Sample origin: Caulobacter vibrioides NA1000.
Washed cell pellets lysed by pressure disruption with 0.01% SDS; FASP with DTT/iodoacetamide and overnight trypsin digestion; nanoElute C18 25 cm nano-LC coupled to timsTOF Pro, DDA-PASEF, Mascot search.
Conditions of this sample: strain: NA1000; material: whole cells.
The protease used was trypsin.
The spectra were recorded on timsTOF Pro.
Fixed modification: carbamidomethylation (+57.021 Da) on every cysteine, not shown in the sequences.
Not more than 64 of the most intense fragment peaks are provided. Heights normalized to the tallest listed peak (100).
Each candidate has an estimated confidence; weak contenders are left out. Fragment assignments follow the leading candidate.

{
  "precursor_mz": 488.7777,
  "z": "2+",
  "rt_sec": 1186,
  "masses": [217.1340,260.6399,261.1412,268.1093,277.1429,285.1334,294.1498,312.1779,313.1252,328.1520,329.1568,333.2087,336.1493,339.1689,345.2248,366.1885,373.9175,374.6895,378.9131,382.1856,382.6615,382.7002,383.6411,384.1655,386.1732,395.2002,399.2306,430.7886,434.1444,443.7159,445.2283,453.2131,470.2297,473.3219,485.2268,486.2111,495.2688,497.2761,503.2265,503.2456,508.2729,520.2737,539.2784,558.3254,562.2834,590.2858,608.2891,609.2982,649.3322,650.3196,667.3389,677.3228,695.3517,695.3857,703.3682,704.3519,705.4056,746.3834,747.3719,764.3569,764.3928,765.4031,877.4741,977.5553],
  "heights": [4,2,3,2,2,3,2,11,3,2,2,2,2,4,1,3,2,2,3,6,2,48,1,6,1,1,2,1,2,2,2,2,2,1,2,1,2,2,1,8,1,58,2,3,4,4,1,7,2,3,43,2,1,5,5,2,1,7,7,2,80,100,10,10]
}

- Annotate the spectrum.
  y2 (312.1779), y4 (520.2737), y4^2+ (260.6399), y5 (667.3389), y6 (764.3928), y6^2+ (382.7002), y7 (877.4741), y3-NH3 (366.1885), y4-NH3 (503.2456), y5-NH3 (650.3196), y6-NH3 (747.3719), int. FH (285.1334), int. PFH (382.1856), int. LPFH (495.2688), int. PFHAH (590.2858)

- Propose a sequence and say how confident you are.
  * VLPFHAHR: 0.99

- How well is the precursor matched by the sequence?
  From the calculated m/z, 488.7774, an error of +0.6 ppm follows.